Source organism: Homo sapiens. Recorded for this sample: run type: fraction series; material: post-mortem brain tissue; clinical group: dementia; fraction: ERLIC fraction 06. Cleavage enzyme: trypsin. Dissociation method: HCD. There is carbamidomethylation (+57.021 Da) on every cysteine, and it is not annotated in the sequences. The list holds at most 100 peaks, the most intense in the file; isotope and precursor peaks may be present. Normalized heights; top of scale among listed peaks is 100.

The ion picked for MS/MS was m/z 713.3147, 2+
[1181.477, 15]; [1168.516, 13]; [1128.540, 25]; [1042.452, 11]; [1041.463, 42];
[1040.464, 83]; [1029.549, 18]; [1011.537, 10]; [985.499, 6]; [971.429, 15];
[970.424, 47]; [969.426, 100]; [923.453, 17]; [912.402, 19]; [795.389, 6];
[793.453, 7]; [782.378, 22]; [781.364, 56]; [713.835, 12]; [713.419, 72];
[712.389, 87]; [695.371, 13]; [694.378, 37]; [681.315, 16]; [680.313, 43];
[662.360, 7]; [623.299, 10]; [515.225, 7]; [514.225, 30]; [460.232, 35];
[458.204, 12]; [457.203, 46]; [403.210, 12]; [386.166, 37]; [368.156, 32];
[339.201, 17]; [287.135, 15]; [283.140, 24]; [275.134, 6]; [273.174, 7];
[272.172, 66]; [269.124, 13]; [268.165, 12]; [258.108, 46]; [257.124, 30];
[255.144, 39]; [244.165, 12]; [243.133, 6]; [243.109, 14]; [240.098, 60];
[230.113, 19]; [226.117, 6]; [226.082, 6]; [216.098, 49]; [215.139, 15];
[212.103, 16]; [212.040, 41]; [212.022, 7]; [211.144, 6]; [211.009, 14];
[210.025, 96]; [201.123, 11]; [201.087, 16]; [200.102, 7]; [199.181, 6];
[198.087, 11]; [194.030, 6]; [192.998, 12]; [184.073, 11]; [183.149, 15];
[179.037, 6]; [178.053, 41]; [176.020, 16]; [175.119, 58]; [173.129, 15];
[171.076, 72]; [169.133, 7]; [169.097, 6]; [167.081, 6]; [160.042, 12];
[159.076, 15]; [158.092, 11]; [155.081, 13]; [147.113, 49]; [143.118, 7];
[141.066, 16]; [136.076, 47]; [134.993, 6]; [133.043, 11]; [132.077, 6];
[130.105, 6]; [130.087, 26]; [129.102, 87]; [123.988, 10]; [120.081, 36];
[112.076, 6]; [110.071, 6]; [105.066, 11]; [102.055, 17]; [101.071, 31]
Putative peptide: (+42.01)-GASQAGMTGYGMPR (prob. 0.99)
Modifications: acetylation on the N-terminus
Precursor mass error: -2.0 ppm
Share of listed intensity explained: 52%
Stretches of unproven order: G1-A2
Fragment matches: imm(Q) (101.071), imm(Y) (136.076), internal AS-H2O (141.066), y1-NH3 (158.092), internal AS (159.076), b2 (171.076), y1 (175.119), internal SQ-H2O (198.087), internal QA (200.102), internal SQ (216.098), a3 (230.113), b3-H2O (240.098), y2-NH3 (255.144), internal QAG (257.124), b3 (258.108), internal ASQ-H2O (269.124), y2 (272.172), y2 13C (273.174), internal ASQ (287.135), b4-H2O (368.156), b4 (386.166), y3 (403.210), b5 (457.203), b5 13C (458.204), y4 (460.232), b6 (514.225), b6 13C (515.225), y5 (623.299), y6 (680.313), y6 13C (681.315), y7 (781.364), y8 (912.402), y9 (969.426), y9 13C (970.424), y9 13C2 (971.429), y10 (1040.464), y10 13C (1041.463), y11 (1168.516)